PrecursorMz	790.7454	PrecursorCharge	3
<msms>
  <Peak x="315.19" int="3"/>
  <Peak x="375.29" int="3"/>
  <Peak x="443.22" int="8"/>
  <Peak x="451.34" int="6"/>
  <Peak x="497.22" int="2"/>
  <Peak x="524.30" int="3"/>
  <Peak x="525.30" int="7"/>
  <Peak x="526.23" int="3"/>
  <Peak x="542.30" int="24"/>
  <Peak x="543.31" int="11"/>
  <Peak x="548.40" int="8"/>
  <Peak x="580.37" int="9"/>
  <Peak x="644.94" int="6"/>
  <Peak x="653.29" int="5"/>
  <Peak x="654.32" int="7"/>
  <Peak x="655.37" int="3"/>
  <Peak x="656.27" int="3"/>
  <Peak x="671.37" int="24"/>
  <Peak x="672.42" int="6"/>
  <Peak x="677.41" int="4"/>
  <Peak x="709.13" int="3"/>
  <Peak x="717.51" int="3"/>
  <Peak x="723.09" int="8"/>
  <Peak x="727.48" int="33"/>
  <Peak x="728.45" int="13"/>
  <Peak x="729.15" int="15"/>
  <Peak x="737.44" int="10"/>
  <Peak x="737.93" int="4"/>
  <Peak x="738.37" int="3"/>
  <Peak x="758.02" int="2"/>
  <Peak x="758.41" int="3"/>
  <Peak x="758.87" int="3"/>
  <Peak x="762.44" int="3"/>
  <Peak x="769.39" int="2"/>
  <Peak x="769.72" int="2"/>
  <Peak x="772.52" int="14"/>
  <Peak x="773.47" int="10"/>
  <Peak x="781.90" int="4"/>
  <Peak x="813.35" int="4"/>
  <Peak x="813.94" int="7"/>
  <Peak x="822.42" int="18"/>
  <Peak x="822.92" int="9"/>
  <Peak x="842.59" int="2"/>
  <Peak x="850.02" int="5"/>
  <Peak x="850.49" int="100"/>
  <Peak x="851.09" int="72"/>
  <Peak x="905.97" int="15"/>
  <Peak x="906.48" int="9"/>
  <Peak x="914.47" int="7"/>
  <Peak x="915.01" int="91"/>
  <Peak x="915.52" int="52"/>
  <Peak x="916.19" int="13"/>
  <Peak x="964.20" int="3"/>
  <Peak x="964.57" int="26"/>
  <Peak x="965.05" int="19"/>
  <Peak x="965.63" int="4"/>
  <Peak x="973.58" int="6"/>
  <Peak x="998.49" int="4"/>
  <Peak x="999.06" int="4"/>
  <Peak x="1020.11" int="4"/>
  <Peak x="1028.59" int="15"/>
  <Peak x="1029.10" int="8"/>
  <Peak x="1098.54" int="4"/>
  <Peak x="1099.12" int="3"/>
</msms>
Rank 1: DAQQVEPEGQEK(+304.21)PSPATVR
Probability correct: 99%
Modifications: a TMTpro tag on K12 | Elemental formula: C94[13C]7H165N27[15N]2O36 | Calculated mass: 2369.2148 Da | Intensity explained: 42% | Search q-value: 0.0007 | Protein match: Protein PRRC2C (PRRC2C, Q9Y520) | Species: Homo sapiens | Precursor neutral mass: 2369.214 Da
Peaks accounted for: b(3) = 315.19 | y(3) = 375.29 | b(4) = 443.22 | b(5)-H2O = 524.30 | b(5) = 542.30 | y(8)++ = 580.37 | y(9)++ = 644.94 | b(6)-H2O = 653.29 | b(6)-NH3 = 654.32 | b(6)-NH3 13C = 655.37 | b(6) = 671.37 | b(6) 13C = 672.42 | y(10)++ = 709.13 | y(7) = 727.48 | y(7) 13C = 728.45 | y(11)++ = 737.44 | b(12)++ = 822.42 | y(13)++ = 850.49 | b(14)++ = 914.47 | y(15)++ = 964.57 | y(16)++ = 1028.59

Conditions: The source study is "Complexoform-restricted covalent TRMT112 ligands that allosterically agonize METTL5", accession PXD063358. Material from Homo sapiens was analysed. Experimental condition: strain: Ramos; material: cells; extract: streptavidin enrichment of probe-labelled proteins (protein-directed ABPP); method: TMT multiplex, MS3, Orbitrap; multiplexed conditions: DMSO or competitors FWG-1A, FWG-1B, FWG-2A, FWG-2B (50 µM, 3 h) followed by alkyne probes FWG-3A, FWG-3B, FWG-4A, FWG-4B (10 µM, 1 h); fraction: 03. Digested with trypsin. Fragmentation was done with CID. Fragment m/z values are accurate only to about 0.5.